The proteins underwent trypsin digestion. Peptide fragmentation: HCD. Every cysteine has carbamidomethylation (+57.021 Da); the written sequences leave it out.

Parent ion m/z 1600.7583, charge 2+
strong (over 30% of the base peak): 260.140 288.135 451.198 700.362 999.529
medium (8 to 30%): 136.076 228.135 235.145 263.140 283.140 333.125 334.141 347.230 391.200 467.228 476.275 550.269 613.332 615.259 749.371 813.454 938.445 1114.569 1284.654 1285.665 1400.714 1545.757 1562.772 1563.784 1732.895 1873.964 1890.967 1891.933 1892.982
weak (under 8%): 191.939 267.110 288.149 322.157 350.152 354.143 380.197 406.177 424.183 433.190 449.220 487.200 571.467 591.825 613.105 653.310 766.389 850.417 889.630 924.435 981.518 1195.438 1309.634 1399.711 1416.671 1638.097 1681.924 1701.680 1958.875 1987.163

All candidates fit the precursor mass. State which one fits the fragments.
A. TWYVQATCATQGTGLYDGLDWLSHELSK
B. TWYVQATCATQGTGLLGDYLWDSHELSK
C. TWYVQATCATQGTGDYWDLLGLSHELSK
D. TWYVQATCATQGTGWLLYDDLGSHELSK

Answer: A (TWYVQATCATQGTGLYDGLDWLSHELSK).

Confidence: 99%
Interpreted peaks:
y(3)+ 347.230
y(4)+ 476.275
y(5)+ 613.332
y(6)+ 700.362
y(7)+ 813.454
y(8)+ 999.529
y(9)+ 1114.569
y(11)+ 1284.654
y(12)+ 1399.711
y(13)+ 1562.772
b(2)+ 288.135
b(3)+ 451.198
b(4)+ 550.269
b(6)+ 749.371
b(7)+ 850.417
y(8)-H2O+ 981.518
b(3)-H2O+ 433.190
a(2)+ 260.140
int. VQ 228.135
int. YV-CO 235.145
int. YV 263.140
int. HE 267.110
int. WY-CO 322.157
int. ATC 333.125
int. WY 350.152
int. SHE 354.143
int. HEL 380.197
int. YVQ 391.200
int. WYV 449.220
int. LSHE 467.228
Imm-Y 136.076
y(11)+ iso1 1285.665
y(12)+ iso1 1400.714
y(13)+ iso1 1563.784